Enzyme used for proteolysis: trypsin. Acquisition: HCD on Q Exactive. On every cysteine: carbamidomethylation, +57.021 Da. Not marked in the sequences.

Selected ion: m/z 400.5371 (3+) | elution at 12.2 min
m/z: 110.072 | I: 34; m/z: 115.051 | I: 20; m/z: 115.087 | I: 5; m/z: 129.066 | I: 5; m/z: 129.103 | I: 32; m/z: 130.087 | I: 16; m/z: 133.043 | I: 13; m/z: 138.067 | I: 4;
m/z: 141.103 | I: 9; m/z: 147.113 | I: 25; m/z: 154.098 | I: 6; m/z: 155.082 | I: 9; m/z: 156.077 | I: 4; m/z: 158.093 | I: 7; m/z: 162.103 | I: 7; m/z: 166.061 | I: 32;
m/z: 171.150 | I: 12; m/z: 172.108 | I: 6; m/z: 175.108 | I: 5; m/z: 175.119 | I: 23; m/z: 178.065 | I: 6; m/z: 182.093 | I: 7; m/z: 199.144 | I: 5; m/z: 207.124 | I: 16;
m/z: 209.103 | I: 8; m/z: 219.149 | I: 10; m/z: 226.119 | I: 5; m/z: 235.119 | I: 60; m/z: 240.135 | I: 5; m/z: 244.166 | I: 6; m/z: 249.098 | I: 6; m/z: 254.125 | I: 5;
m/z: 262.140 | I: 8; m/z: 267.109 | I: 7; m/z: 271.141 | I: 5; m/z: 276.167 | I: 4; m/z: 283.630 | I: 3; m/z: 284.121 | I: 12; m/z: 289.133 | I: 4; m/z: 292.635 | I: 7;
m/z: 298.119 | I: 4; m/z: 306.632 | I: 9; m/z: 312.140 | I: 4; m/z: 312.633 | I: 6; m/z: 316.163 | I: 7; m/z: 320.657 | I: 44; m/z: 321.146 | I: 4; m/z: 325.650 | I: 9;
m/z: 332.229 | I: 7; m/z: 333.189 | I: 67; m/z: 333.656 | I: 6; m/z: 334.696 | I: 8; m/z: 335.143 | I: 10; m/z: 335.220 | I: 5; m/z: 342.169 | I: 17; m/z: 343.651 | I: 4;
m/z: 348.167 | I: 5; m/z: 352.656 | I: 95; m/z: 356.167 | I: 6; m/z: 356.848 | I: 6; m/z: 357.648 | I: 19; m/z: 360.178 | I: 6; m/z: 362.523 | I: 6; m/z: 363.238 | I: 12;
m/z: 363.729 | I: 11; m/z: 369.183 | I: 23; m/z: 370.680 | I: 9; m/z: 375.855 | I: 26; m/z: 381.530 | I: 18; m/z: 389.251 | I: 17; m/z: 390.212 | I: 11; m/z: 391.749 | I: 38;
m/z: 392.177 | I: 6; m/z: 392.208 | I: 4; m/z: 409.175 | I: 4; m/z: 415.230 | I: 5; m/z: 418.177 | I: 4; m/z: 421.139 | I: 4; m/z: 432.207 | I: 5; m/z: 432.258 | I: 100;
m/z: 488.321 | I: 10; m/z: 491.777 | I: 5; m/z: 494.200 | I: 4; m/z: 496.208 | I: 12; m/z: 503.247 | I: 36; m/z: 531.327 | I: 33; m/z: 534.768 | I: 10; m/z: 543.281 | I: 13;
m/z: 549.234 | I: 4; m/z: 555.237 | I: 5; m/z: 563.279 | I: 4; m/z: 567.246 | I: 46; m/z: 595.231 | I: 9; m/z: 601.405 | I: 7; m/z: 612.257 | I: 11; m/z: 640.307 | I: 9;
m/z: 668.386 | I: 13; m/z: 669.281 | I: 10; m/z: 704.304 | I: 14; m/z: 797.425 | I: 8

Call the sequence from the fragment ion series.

Precursor at m/z 400.5371 and 3+, hence neutral mass 1198.589 Da.

The y-ion series, read from the C-terminus, with a start of 19.018 (water plus a proton):
y1 175.119: +156.101 = R
y2 276.167: +101.048 = T
y3 333.189: +57.022 = G
y4 432.258: +99.069 = V
y5 531.327: +99.069 = V
y6 668.386: +137.059 = H
y7 797.425: +129.039 = E
Interval from the last y ion to the full peptide (MH+): 402.17 = a gap, left open

That gives [402.17]EHVVGTR; these steps do not settle the rest.

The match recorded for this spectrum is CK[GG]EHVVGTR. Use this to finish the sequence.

C[Carbamidomethyl]K[GG] weighs 402.169, for the gap of 402.17.
Its calculated mass is 1198.588 Da, and the precursor gives 1198.589.

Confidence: almost certain
Fragment annotation: 110.072 -> H immonium; 133.043 -> a1; 158.093 -> y1-17; 175.119 -> y1; 276.167 -> y2; 316.163 -> y3-17; 333.189 -> y3; 334.696 -> y6^2; 335.143 -> b4^2; 390.212 -> y7-18^2; 415.230 -> y4-17; 432.258 -> y4; 531.327 -> y5; 668.386 -> y6; 669.281 -> b4; 797.425 -> y7